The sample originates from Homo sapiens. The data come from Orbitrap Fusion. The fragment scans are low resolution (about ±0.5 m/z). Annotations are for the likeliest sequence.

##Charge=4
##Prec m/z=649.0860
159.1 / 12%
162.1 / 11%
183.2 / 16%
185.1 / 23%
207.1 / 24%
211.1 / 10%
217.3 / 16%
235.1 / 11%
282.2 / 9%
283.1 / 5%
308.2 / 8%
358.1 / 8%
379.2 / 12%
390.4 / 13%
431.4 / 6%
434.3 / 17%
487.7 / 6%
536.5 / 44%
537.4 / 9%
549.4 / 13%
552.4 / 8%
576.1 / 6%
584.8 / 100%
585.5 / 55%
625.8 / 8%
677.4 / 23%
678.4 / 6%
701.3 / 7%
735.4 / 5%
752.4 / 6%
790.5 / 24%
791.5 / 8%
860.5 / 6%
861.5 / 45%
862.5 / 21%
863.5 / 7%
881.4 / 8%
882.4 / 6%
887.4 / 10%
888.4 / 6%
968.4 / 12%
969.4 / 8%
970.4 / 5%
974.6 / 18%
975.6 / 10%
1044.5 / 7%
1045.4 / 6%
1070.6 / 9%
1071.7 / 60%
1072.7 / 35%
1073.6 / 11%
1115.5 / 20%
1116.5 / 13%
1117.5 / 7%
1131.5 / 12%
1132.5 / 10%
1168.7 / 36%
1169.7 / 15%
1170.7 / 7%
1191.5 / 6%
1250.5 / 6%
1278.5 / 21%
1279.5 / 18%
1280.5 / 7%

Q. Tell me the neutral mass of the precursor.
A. 2592.315 Da. Working: subtract the proton mass 1.00728 from the m/z, then multiply by 4.

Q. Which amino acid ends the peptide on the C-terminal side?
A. R, arginine.

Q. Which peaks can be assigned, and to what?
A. y1 at 185.1 | y3 at 434.3 | y4 at 549.4 | y5 at 677.4 | y6 at 790.5 | y7 at 861.5 | y7++ at 431.4 | y8 at 974.6 | y9 at 1071.7 | y9++ at 536.5 | y10 at 1168.7 | y10++ at 584.8 | y10+++ at 390.4 | b2 at 235.1 | b6 at 701.3 | b7 at 887.4 | b9 at 1115.5 | b10 at 1278.5 | y10-H2O++ at 576.1 | a2 at 207.1 | immonium W at 159.1 | y5 isotope at 678.4 | y6 isotope at 791.5 | y7 isotope at 862.5 | b7 isotope at 888.4 | y8 isotope at 975.6 | y9 isotope at 1072.7 | b9 isotope at 1116.5 | y10 isotope at 1169.7 | b10 isotope at 1279.5

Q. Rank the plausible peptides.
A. FSEAEHWLDYFPPLAIQDLK[+8.0142]R[+10.0083] (99%)

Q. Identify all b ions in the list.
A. b2, b6, b7, b9 and b10.

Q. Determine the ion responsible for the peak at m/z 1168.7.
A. You are looking at y10 at m/z 1168.7, which corresponds to the last 10 residues (PPLAIQDLKR), charge 1+.

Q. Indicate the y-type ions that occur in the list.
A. y1, y3, y4, y5, y6, y7, y8, y9 and y10.